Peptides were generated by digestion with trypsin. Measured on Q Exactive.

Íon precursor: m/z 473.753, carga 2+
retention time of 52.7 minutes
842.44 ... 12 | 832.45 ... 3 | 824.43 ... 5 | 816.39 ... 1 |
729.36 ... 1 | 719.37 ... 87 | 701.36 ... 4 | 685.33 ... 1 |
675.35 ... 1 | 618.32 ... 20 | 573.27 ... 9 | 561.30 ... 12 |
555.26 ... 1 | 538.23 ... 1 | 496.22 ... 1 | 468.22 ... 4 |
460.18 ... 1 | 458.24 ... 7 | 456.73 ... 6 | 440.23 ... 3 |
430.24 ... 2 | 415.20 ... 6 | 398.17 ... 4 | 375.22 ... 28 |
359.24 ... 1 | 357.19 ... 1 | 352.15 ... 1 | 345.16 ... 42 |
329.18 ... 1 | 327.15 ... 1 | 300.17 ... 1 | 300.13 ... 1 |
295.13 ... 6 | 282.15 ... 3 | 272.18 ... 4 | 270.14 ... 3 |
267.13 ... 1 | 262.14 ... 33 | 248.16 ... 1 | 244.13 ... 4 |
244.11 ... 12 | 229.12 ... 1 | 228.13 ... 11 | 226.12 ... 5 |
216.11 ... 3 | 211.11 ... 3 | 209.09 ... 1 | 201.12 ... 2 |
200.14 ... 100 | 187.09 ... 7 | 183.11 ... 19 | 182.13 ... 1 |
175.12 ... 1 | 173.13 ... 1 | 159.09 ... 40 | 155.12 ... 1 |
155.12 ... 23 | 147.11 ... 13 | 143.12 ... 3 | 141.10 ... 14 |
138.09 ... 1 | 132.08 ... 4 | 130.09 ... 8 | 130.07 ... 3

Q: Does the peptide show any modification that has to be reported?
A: No modifications to list.

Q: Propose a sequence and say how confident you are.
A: NITGWLDK
Est. probability: 0.99
Not ruled out: none

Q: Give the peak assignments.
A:
- y(1), 147.11
- y(2), 262.14
- y(3), 375.22
- y(4), 561.30
- y(5), 618.32
- y(6), 719.37
- y(7), 832.45
- b(2), 228.13
- b(3), 329.18
- y(1)-NH3, 130.09
- y(2)-H2O, 244.13
- y(6)-H2O, 701.36
- b(2)-NH3, 211.11
- b(5)-NH3, 555.26
- a(2), 200.14
- internal-LD-CO, 201.12
- internal-GW-CO, 216.11
- internal-LD, 229.12
- internal-GW, 244.11
- internal-WL-CO, 272.18
- internal-WL, 300.17
- internal-TGW-H2O, 327.15
- internal-TGW, 345.16
- internal-GWL, 357.19
- internal-WLD, 415.20
- internal-ITGW, 458.24
- Imm-W, 159.09

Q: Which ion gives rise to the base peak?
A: m/z 200.14 is identified as a(2), representing the first 2 residues (NI), charge 1+, minus CO.